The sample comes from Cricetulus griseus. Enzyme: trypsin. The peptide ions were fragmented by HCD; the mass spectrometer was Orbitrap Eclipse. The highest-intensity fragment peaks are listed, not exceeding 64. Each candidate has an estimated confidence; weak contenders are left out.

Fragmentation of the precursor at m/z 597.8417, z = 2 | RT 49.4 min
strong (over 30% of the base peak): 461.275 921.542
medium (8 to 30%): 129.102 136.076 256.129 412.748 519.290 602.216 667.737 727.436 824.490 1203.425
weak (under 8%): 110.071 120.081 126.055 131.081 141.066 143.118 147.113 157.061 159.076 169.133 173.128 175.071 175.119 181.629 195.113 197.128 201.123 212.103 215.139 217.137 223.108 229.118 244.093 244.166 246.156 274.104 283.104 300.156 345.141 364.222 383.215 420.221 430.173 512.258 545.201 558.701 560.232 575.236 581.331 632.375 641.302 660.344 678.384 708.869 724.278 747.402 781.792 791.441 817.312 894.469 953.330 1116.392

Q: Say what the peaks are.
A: y1 (147.113); y2 (244.166); y7 (727.436); y7(2+) (364.222); y8 (824.490); y8(2+) (412.748); y9 (921.542); y9(2+) (461.275); b2 (175.071); y1-H2O (129.102); b2-H2O (157.061); b3-H2O (256.129); VP-CO internal (169.133); SL-CO internal (173.128); PP internal (195.113); VP internal (197.128); SL internal (201.123); PPSVSL internal (581.331)

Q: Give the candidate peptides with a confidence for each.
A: SSVPPPSVSLPK
How sure: 99%
Also possible: none

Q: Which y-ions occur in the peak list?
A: y1, y2, y7, y8 and y9.

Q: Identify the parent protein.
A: Nucleolar and coiled-body phosphoprotein 1-like isoform 1 (H671_3g10210, A0A061I786), residues 318 to 329; the same sequence is also encoded elsewhere (other genes: 4).

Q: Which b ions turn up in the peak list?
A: b2.